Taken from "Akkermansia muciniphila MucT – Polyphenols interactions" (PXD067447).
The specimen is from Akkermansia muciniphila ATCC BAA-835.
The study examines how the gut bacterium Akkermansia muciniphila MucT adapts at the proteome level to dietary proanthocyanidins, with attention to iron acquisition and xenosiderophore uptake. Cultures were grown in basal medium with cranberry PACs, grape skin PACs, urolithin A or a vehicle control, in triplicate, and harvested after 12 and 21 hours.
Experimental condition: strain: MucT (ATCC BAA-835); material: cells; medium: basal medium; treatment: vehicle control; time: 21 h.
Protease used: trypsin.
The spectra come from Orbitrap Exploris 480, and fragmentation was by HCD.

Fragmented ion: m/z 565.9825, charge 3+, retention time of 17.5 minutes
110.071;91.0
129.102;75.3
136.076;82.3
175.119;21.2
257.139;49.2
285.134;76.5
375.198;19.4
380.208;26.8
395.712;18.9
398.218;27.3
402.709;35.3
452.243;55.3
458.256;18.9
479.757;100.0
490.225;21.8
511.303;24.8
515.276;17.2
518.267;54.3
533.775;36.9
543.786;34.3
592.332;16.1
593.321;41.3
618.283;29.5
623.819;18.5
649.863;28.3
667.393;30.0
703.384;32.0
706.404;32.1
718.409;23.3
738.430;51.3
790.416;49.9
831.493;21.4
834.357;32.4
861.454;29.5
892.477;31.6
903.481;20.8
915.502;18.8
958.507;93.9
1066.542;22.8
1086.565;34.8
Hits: {"HFILVGAPASGKGTQGR": "almost certain"}
Modified residues: none
Theoretical neutral mass: 1694.9216 Da
Error: +2.4 ppm
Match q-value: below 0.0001
Protein match: Adenylate kinase (adk, B2UQN1)
Assigned peaks: {"479.76": "y10(2+)", "958.51": "y10", "110.07": "immonium H", "285.13": "b2", "518.27": "y5", "738.43": "b7", "790.42": "y8", "257.14": "a2", "593.32": "y13(2+)", "1086.57": "y12", "543.79": "y12(2+)", "706.40": "y15(2+)", "703.38": "y7", "667.39": "b6", "861.45": "y9", "649.86": "y14(2+)", "398.22": "b3", "380.21": "b3-18", "511.30": "b4", "175.12": "y1", "395.71": "y8(2+)", "515.28": "y11(2+)"}